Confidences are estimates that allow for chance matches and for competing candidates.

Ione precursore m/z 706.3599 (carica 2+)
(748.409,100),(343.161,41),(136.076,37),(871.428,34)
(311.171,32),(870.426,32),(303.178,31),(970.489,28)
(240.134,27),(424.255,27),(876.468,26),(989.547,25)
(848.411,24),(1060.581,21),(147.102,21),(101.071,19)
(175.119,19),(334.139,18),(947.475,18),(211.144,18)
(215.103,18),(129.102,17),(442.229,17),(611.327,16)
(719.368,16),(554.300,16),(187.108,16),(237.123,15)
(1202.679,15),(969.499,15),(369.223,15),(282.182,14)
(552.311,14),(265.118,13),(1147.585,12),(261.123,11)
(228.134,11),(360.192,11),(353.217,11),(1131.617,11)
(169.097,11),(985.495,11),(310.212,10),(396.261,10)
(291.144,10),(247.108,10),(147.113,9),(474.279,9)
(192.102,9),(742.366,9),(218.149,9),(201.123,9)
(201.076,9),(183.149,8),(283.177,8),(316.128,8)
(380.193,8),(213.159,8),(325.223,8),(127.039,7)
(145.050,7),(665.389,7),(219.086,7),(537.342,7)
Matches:
* YTSLVESTIDQR [98%]
Monoisotopic mass: 1410.6991 Da
Protein match: ADP-ribosylation factor-like protein 2-binding protein (CHLRE_19g751247v5, A0A2K3CNH1)
Position in protein: 86-97
Interpreted peaks: 175.119 y1, 303.178 y2, 719.368 y6, 360.192 y6^2, 848.411 y7, 947.475 y8, 1060.581 y9, 1147.585 y10, 265.118 b2, 247.108 b2-18, 334.139 b3-18, 237.123 a2, 101.071 immonium Q, 136.076 immonium Y
Likely co-fragmented peptide: LPAAALQPGPQPPR, charge 2, m/z 706.91; its peaks: 211.144 b2, 282.182 b3, 353.217 b4, 369.223 y3, 424.255 b5, 537.342 b6, 748.409 y7, 876.468 y8, 989.547 y9

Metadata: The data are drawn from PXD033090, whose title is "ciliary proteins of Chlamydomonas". The specimen is from Chlamydomonas reinhardtii. Peptides were produced with trypsin as the protease. Data were collected with HCD fragmentation on Q Exactive HF.